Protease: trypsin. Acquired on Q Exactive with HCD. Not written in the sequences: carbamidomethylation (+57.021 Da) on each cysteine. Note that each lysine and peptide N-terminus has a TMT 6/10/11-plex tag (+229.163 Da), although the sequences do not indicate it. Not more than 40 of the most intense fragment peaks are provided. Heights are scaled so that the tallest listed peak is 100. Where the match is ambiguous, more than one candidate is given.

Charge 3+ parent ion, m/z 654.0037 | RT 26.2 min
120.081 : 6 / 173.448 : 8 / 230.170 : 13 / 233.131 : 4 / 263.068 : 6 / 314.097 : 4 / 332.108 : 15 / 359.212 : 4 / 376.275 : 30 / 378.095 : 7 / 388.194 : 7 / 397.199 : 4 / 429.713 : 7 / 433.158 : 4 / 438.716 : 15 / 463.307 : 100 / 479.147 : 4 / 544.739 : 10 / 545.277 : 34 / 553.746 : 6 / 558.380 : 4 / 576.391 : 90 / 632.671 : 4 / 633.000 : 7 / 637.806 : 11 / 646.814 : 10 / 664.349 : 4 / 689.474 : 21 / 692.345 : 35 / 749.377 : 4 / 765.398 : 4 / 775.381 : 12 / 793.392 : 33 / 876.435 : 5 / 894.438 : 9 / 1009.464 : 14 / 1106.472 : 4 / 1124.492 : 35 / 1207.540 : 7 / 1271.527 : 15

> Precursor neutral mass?
Evaluating 3 × (m/z − 1.00728) gives 1958.989 Da.

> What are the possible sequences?
  EADFTTDDM(ox)ILSK: very high

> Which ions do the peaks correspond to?
463.307: y2
576.391: y3
1124.492: b8
692.345: b4
545.277: b3
793.392: b5
376.275: y1
689.474: y4
332.108: internal-TDD
1271.527: b9
1009.464: b7
230.170: tag ion
775.381: b5-H2O
894.438: b6
378.095: internal-DDM(ox)
263.068: internal-DM(ox)
120.081: imm F
876.435: b6-H2O
433.158: internal-TTDD
558.380: y3-H2O
632.671: p-CH4SO+++
1106.472: b8-H2O
479.147: internal-TDDM(ox)
359.212: b1
765.398: a5
314.097: internal-TDD-H2O
664.349: a4

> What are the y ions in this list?
y1, y2, y3 and y4.

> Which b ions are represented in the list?
b1, b3, b4, b5, b6, b7, b8 and b9.

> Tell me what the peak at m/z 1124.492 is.
The peak at m/z 1124.492 is b8: the first 8 residues (EADFTTDD), charge 1+.

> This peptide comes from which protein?
Chloroplast stem-loop binding protein of 41 kDa b, chloroplastic (CSP41B, Q9SA52), residues 361 to 373 (other genes whose proteins hold it: 1).